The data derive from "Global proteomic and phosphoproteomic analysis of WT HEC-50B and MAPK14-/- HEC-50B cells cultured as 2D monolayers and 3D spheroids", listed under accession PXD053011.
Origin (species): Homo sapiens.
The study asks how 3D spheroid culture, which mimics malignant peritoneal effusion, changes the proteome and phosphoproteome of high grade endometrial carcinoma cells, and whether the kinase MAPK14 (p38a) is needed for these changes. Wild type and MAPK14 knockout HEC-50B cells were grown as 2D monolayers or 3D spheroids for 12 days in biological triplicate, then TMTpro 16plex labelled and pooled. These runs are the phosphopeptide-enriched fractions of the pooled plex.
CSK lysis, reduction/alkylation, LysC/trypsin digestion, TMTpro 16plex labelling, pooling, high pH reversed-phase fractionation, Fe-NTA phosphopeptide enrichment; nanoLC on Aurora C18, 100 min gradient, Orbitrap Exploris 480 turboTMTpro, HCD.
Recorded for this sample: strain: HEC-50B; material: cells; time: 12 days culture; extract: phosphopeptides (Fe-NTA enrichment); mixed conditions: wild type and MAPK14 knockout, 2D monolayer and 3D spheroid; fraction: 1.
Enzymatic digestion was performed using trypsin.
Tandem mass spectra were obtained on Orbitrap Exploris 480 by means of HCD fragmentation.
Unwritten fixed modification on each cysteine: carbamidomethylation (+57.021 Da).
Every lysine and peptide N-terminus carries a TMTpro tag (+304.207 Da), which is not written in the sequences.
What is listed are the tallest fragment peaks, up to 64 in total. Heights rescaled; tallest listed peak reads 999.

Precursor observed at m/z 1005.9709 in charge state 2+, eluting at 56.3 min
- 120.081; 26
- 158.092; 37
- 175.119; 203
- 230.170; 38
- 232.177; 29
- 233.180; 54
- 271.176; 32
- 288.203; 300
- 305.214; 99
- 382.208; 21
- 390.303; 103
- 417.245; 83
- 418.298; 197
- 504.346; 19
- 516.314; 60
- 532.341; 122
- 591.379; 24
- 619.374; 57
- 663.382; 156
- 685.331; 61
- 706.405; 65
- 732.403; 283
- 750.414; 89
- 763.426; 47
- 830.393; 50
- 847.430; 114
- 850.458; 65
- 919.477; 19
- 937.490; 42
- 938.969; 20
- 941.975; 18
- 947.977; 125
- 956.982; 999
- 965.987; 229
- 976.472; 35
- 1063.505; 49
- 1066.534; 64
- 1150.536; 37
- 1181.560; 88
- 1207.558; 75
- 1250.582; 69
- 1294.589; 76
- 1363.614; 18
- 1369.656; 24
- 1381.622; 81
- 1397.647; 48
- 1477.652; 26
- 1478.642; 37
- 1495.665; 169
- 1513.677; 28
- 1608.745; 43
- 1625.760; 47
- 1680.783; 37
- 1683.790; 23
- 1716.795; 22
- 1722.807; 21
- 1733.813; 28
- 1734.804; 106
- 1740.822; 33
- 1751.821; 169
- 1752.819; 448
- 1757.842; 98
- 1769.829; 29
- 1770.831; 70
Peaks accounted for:
120.081: immonium F
158.092: y1-17
175.119: y1
271.176: y2-17
288.203: y2
305.214: intact tag
390.303: a1
417.245: y3
418.298: b1
504.346: a2
516.314: y4
532.341: b2
591.379: a3
619.374: b3
663.382: y5
706.405: b4
732.403: y6-98
763.426: b5
847.430: y7-98
850.458: b6
919.477: b7-18
937.490: b7
956.982: p-98^2
976.472: y8-98
1063.505: y9-98
1066.534: b8
1150.536: y10-98
1181.560: b9
1207.558: y11-98
1250.582: b10-98
1294.589: y12-98
1381.622: y13-98
1397.647: b11-98
1495.665: y14-98
1625.760: b13-98
Rank 1: LNSSGSSEDS(ph)FVEIR (0.99)
Monoisotopic mass: 2009.9268 Da
Precursor error: +0.2 ppm
Share of listed intensity explained: 67%
Bonds covered: 14 of 14
From protein: Optineurin (OPTN, Q96CV9)
Location: 168-182